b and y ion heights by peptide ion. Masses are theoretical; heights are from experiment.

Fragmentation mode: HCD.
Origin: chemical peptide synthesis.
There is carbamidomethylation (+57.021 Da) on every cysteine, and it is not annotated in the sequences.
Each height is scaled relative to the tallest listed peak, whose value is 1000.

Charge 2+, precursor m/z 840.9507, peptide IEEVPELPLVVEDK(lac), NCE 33
243.134 [1000] "b2"
372.177 [389] "b3"
463.203 [11] "y3"
471.245 [24] "b4"
562.272 [34] "y4"
605.832 [101] "y10 2+"
661.340 [17] "y5"
810.424 [11] "b7"
871.477 [82] "y7"
984.561 [24] "y8"
1113.604 [42] "y9"
1210.656 [481] "y10"
1309.725 [32] "y11"
1438.768 [45] "y12"

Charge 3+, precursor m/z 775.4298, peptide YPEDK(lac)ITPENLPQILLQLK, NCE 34
147.113 [76] "y1"
260.197 [89] "y2"
261.123 [27] "b2"
388.255 [104] "y3"
390.166 [23] "b3"
460.224 [69] "b7 2+"
476.813 [283] "y8 2+"
501.340 [163] "y4"
505.193 [30] "b4"
614.424 [222] "y5"
686.835 [98] "b11 2+"
705.309 [130] "b5"
727.508 [227] "y6"
818.393 [167] "b6"
855.566 [134] "y7"
919.441 [293] "b7"
952.619 [1000] "y8"
1145.536 [125] "b9"
1179.746 [37] "y10"
1259.579 [156] "b10"
1372.663 [53] "b11"

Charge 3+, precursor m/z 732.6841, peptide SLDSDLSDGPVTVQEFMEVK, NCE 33
147.113 [602] "y1"
201.123 [1000] "b2"
246.181 [365] "y2"
316.150 [394] "b3"
375.224 [264] "y3"
403.182 [173] "b4"
506.264 [309] "y4"
518.209 [147] "b5"
631.293 [122] "b6"
653.333 [324] "y5"
782.375 [462] "y6"
783.379 [155] "y14 2+"
890.374 [227] "b9"
910.434 [652] "y7"
1009.502 [270] "y8"
1110.550 [574] "y9"

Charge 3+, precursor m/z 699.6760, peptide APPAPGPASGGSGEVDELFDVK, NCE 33
147.113 [368] "y1"
169.097 [470] "b2"
246.181 [443] "y2"
266.150 [412] "b3"
337.187 [667] "b4"
361.208 [281] "y3"
434.240 [37] "b5"
491.261 [281] "b6"
508.277 [427] "y4"
588.314 [51] "b7"
621.361 [291] "y5"
659.351 [188] "b8"
746.383 [105] "b9"
750.403 [273] "y6"
803.405 [46] "b10"
803.883 [31] "y16 2+"
860.426 [118] "b11"
865.430 [1000] "y7"
880.921 [187] "y18 2+"
947.458 [148] "b12"
964.499 [508] "y8"
1004.480 [197] "b13"
1093.541 [263] "y9"
1133.522 [415] "b14"
1150.563 [214] "y10"
1232.591 [43] "b15"
1237.595 [65] "y11"
1294.616 [29] "y12"
1347.618 [26] "b16"
1351.638 [66] "y13"
1438.670 [53] "y14"
1476.660 [62] "b17"